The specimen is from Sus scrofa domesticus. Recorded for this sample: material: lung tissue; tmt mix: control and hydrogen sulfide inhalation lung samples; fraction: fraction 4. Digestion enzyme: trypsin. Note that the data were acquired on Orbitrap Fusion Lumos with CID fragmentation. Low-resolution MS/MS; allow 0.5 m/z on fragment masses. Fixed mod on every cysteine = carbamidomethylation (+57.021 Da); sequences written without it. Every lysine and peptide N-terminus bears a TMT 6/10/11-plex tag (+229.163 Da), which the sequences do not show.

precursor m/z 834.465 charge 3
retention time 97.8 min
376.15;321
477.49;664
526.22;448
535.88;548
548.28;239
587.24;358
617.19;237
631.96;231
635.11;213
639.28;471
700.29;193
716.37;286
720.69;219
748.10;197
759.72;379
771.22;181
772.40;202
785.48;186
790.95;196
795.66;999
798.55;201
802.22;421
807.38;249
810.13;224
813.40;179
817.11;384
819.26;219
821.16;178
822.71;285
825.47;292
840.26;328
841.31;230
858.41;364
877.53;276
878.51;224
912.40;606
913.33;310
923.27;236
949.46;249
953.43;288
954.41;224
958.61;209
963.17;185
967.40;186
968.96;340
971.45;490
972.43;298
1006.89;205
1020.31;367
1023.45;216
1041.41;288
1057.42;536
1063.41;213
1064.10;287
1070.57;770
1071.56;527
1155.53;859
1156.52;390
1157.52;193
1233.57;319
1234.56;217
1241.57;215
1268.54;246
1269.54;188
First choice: LEDLASLVYLNESSVLHTLR
Assignment confidence: near certain, 99%
Modified residues: only the fixed ones
Elemental formula: C109[13C]4H186N27[15N]O35
Cleavages seen: 14 of 19
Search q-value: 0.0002
Observed mass: 2500.373 Da
Order not shown by the fragments: L1-D3, S14-V15, T18-R20
Fragment assignments: [(526.22, "y4"), (587.24, "b3"), (635.11, "y11^2+"), (639.28, "y5"), (700.29, "b4"), (716.37, "y12^2+"), (771.22, "b5"), (795.66, "b12^2+"), (807.38, "y7-H2O"), (813.40, "y14-H2O^2+"), (822.71, "y14^2+"), (825.47, "y7"), (858.41, "b6"), (912.40, "y8"), (913.33, "y8 13C"), (953.43, "b7-H2O"), (954.41, "b7-H2O 13C"), (971.45, "b7"), (972.43, "b7 13C"), (1023.45, "y9-H2O"), (1041.41, "y9"), (1057.42, "b17^2+"), (1070.57, "b8"), (1071.56, "b8 13C"), (1155.53, "y10"), (1156.52, "y10 13C"), (1233.57, "b9"), (1234.56, "b9 13C"), (1268.54, "y11"), (1269.54, "y11 13C")]